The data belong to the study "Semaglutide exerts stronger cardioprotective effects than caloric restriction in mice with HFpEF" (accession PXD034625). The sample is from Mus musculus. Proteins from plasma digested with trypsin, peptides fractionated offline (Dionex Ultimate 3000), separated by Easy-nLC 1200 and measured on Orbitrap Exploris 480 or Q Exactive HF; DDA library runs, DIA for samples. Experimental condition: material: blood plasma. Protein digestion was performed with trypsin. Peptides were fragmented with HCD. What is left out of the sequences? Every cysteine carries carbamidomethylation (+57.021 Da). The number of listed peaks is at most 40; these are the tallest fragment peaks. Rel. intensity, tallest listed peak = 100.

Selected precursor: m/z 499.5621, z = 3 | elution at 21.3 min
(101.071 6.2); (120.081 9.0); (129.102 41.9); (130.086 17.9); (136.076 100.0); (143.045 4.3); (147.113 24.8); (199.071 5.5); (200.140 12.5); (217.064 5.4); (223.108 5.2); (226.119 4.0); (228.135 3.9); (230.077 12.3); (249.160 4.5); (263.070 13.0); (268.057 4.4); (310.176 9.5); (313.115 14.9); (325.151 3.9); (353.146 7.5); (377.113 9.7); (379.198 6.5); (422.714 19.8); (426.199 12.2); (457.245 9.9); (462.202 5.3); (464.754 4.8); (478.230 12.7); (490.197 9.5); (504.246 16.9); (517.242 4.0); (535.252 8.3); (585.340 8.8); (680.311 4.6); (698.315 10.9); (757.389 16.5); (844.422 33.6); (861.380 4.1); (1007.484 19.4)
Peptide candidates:
1. M[Oxidation]DNIYSGDKFYK (confidence 0.99)
Modified residues: oxidation on M1
Theoretical neutral mass: 1495.6653 Da
Share of listed intensity explained: 84%
Protein match: Apolipoprotein B-100 (Apob, E9Q414)
Location: 1770-1781
Protein's organism: Mus musculus
Neutral mass: 1495.664 Da
Order not fixed by the main ion series: M1-D2, G7-D8
Assigned peaks:
- y1, 147.11
- y2, 310.18
- y3, 457.25
- y4, 585.34
- y6, 757.39
- y6++, 379.20
- y7, 844.42
- y7++, 422.71
- y8, 1007.48
- y8++, 504.25
- b2, 263.07
- b3, 377.11
- b4, 490.20
- y1-H2O, 129.10
- y1-NH3, 130.09
- b2-CH4SO, 199.07
- b3-CH4SO, 313.12
- b4-CH4SO, 426.20
- a4, 462.20
- precursor-CH4SO+++, 478.23
- internal-NI-CO, 200.14
- internal-NI, 228.14
- internal-DN, 230.08
- imm(F), 120.08
- imm(Y), 136.08